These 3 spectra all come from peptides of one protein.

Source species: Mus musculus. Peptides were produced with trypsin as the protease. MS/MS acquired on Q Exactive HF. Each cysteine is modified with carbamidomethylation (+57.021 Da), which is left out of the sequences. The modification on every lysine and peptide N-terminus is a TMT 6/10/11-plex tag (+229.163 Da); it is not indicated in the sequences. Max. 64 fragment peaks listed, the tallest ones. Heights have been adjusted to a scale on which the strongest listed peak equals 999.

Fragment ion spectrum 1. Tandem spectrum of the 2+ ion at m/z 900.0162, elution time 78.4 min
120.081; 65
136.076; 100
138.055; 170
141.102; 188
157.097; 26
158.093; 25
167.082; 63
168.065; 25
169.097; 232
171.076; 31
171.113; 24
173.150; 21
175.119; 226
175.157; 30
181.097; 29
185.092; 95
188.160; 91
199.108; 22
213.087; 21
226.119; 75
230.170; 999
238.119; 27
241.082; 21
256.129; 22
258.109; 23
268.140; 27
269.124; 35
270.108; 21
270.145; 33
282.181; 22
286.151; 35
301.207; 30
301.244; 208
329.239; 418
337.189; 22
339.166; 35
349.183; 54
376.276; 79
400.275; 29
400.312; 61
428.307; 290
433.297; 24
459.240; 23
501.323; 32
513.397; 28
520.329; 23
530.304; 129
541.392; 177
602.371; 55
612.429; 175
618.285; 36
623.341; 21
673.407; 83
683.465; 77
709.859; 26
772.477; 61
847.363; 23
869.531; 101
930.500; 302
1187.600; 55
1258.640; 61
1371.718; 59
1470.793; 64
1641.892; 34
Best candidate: VVLAAADLGTEAGVQR
Posterior probability: 99%
Fragment ions:
120.081; 65 ?
136.076; 100 ?
138.055; 170 ?
141.102; 188 ?
157.097; 26 int. GV
158.093; 25 y1-NH3
167.082; 63 ?
168.065; 25 ?
169.097; 232 ?
171.076; 31 ?
171.113; 24 int. LG
173.150; 21 ?
175.119; 226 y1
175.157; 30 ?
181.097; 29 ?
185.092; 95 ?
188.160; 91 ?
199.108; 22 ?
213.087; 21 ?
226.119; 75 ?
230.170; 999 cleaved tag
238.119; 27 ?
241.082; 21 ?
256.129; 22 ?
258.109; 23 int. AAD
268.140; 27 ?
269.124; 35 ?
270.108; 21 ?
270.145; 33 ?
282.181; 22 ?
286.151; 35 y2-NH3
301.207; 30 ?
301.244; 208 a1
329.239; 418 b1
337.189; 22 ?
339.166; 35 ?
349.183; 54 ?
376.276; 79 ?
400.275; 29 ?
400.312; 61 a2
428.307; 290 b2
433.297; 24 ?
459.240; 23 ?
501.323; 32 ?
513.397; 28 a3
520.329; 23 ?
530.304; 129 y5
541.392; 177 b3
602.371; 55 ?
612.429; 175 b4
618.285; 36 ?
623.341; 21 ?
673.407; 83 ?
683.465; 77 b5
709.859; 26 ?
772.477; 61 ?
847.363; 23 ?
869.531; 101 b7
930.500; 302 y9
1187.600; 55 y12
1258.640; 61 y13
1371.718; 59 y14
1470.793; 64 y15
1641.892; 34 ?

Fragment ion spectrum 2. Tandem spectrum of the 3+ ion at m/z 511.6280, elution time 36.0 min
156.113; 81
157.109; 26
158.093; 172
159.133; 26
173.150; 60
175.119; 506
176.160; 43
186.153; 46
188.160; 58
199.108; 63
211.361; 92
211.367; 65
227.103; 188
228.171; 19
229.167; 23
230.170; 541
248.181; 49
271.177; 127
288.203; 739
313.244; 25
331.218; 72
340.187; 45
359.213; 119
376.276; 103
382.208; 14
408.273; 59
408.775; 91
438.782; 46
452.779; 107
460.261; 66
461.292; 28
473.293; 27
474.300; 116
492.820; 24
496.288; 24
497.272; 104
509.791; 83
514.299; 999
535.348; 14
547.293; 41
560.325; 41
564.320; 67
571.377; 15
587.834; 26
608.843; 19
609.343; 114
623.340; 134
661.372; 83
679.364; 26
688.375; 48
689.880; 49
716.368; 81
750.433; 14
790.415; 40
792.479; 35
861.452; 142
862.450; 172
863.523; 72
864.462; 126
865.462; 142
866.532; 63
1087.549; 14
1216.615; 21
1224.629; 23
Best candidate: ETSKDPELR
Posterior probability: 99%
Fragment ions:
156.113; 81 ?
157.109; 26 y1-H2O
158.093; 172 y1-NH3
159.133; 26 ?
173.150; 60 ?
175.119; 506 y1
176.160; 43 ?
186.153; 46 ?
188.160; 58 ?
199.108; 63 int. PE-CO
211.361; 92 ?
211.367; 65 ?
227.103; 188 int. PE
228.171; 19 ?
229.167; 23 ?
230.170; 541 cleaved tag
248.181; 49 ?
271.177; 127 y2-NH3
288.203; 739 y2
313.244; 25 ?
331.218; 72 a1
340.187; 45 int. PEL
359.213; 119 b1
376.276; 103 ?
382.208; 14 ?
408.273; 59 ?
408.775; 91 ?
438.782; 46 ?
452.779; 107 b4 2+
460.261; 66 b2
461.292; 28 ?
473.293; 27 int. KD
474.300; 116 ?
492.820; 24 ?
496.288; 24 y4-H2O
497.272; 104 y4-NH3
509.791; 83 ?
514.299; 999 y4
535.348; 14 ?
547.293; 41 b3
560.325; 41 int. SKD
564.320; 67 ?
571.377; 15 ?
587.834; 26 y8 2+
608.843; 19 ?
609.343; 114 ?
623.340; 134 b7 2+
661.372; 83 int. TSKD
679.364; 26 ?
688.375; 48 ?
689.880; 49 ?
716.368; 81 ?
750.433; 14 ?
790.415; 40 ?
792.479; 35 ?
861.452; 142 ?
862.450; 172 ?
863.523; 72 ?
864.462; 126 ?
865.462; 142 ?
866.532; 63 ?
1087.549; 14 ?
1216.615; 21 ?
1224.629; 23 ?

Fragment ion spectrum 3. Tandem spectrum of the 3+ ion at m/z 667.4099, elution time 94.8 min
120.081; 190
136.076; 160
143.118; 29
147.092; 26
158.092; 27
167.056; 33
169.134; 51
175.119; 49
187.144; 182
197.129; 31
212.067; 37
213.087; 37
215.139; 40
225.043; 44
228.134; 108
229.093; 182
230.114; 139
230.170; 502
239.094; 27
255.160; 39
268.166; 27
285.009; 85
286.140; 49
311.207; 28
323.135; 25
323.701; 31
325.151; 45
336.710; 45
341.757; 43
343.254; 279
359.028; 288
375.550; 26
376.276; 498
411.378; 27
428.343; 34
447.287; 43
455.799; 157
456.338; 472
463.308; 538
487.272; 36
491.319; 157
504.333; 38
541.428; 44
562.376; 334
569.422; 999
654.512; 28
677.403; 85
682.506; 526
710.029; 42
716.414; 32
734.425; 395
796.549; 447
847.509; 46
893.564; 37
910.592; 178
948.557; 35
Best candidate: LLLINNAATLGDVSK
Posterior probability: 99%
Fragment ions:
120.081; 190 ?
136.076; 160 ?
143.118; 29 ?
147.092; 26 ?
158.092; 27 ?
167.056; 33 ?
169.134; 51 ?
175.119; 49 ?
187.144; 182 int. TL-CO
197.129; 31 int. TL-H2O
212.067; 37 ?
213.087; 37 ?
215.139; 40 int. TL
225.043; 44 ?
228.134; 108 int. IN
229.093; 182 int. NN
230.114; 139 ?
230.170; 502 cleaved tag
239.094; 27 ?
255.160; 39 ?
268.166; 27 ?
285.009; 85 ?
286.140; 49 int. LGD
311.207; 28 ?
323.135; 25 ?
323.701; 31 ?
325.151; 45 ?
336.710; 45 ?
341.757; 43 ?
343.254; 279 b1
359.028; 288 ?
375.550; 26 ?
376.276; 498 y1
411.378; 27 ?
428.343; 34 a2
447.287; 43 ?
455.799; 157 ?
456.338; 472 b2
463.308; 538 y2
487.272; 36 ?
491.319; 157 ?
504.333; 38 ?
541.428; 44 a3
562.376; 334 y3
569.422; 999 b3
654.512; 28 a4
677.403; 85 y4
682.506; 526 b4
710.029; 42 ?
716.414; 32 ?
734.425; 395 y5
796.549; 447 b5
847.509; 46 y6
893.564; 37 b6-NH3
910.592; 178 b6
948.557; 35 y7

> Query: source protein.
Sepiapterin reductase (Spr, Q64105).

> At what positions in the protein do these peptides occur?
VVLAAADLGTEAGVQR (64-79), LLLINNAATLGDVSK (96-110), ETSKDPELR (212-220).

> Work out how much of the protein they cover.
40 of 261 amino acid residues (15%).